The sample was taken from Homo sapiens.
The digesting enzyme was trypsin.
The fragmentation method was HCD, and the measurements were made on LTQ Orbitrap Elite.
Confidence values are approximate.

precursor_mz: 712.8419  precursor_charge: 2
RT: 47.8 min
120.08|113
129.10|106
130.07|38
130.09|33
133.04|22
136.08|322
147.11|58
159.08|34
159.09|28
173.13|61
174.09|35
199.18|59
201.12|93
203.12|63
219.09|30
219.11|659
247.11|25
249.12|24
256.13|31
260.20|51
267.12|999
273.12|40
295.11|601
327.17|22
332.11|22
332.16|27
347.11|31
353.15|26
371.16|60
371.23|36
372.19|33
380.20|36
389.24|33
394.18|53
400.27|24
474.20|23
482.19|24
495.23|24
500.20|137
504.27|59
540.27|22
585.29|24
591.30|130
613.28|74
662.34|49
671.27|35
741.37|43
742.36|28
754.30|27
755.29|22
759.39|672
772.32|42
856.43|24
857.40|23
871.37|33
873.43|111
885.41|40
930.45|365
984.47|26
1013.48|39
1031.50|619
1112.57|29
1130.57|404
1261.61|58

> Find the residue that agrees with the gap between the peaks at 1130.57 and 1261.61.
Measured gap 131.04 versus residue mass 131.04: a match to methionine (M).

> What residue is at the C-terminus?
It is lysine (K).

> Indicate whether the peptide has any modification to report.
No modifications to list.

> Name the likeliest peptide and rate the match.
{"YMVTGNPASDEIK": "firm"}

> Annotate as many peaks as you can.
129.10	y1-H2O
130.09	y1-NH3
136.08	immonium Y
147.11	y1
159.08	int TG
173.13	int VT-CO
201.12	int VT
256.13	int PAS
260.20	y2
267.12	a2
273.12	int TGN
295.11	b2
332.16	int MVT
371.16	int PASD
371.23	y3-H2O
372.19	int VTGN
380.20	y7++
389.24	y3
394.18	b3
495.23	b4
500.20	int PASDE
504.27	y4
591.30	y5
613.28	int PASDEI
662.34	y6
741.37	y7-H2O
742.36	y7-NH3
759.39	y7
873.43	y8
930.45	y9
1013.48	y10-H2O
1031.50	y10
1112.57	y11-H2O
1130.57	y11
1261.61	y12

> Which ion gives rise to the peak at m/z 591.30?
m/z 591.30 corresponds to y5, i.e. the last 5 residues (SDEIK), charge 1+.